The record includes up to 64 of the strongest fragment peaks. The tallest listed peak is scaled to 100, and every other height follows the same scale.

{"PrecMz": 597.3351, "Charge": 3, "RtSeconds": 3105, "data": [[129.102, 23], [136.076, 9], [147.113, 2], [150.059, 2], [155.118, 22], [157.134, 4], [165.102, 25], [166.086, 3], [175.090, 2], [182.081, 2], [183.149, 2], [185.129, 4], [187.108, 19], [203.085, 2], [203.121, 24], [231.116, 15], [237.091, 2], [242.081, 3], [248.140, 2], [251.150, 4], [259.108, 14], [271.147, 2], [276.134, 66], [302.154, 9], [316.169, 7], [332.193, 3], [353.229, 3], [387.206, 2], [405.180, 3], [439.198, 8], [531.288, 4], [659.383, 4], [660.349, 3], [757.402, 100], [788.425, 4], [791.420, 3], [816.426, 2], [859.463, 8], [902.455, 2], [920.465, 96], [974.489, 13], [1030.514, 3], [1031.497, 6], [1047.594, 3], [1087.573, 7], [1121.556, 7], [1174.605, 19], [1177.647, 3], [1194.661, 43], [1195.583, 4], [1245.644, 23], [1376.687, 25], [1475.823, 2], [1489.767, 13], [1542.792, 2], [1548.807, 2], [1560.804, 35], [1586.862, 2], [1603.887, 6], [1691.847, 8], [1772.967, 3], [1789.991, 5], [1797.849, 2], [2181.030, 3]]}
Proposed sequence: KIDFLTKQMEKIQPA
Confidence in the match: 0.90
PTMs: none; Elemental formula: C81H136N20O23S; Calculated monoisotopic mass: 1788.9808 Da; Backbone bonds with an ion: 4 of 14; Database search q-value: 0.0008; Protein: Prefoldin subunit 5 (PFDN5, Q99471); Organism: Homo sapiens; Observed mass: 1788.983 Da; Order not shown by the fragments: K1-I2, D3-Q8, M9-I12, P14-A15
Assignments: 187.108 y2 | 1603.887 b13 | 1789.991 prec | 1586.862 b13-NH3 | 1475.823 b12 | 1548.807 y13 | 816.426 y7
Probable co-eluting peptide: VMALMASLDAEKAQGQK/3 at m/z 597.64, with 147.113 y1 | 231.116 b2 | 302.154 b3 | 332.193 y3 | 531.288 y5 | 659.383 y6 | 788.425 y7 | 859.463 y8 | 974.489 y9 | 1087.573 y10 | 1174.605 y11 | 1245.644 y12 | 1376.687 y13 | 1489.767 y14 | 1560.804 y15 | 1691.847 y16

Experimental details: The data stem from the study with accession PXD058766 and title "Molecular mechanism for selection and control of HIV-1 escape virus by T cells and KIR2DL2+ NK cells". Organisms in this study: Homo sapiens and Human immunodeficiency virus 1. Recorded for this sample: strain: CD4.221-C*12:02; material: B lymphoblastoid cells; treatment: HIV-1 NL4-3 PolV472A infection; genotype: virus Pol V472A mutant; time: 3 days post infection; extract: HLA class I peptides (W6/32 immunoprecipitation); fraction: odd fraction pool. No protease digestion was performed before the peptides were measured. The spectra were recorded on Q Exactive HF.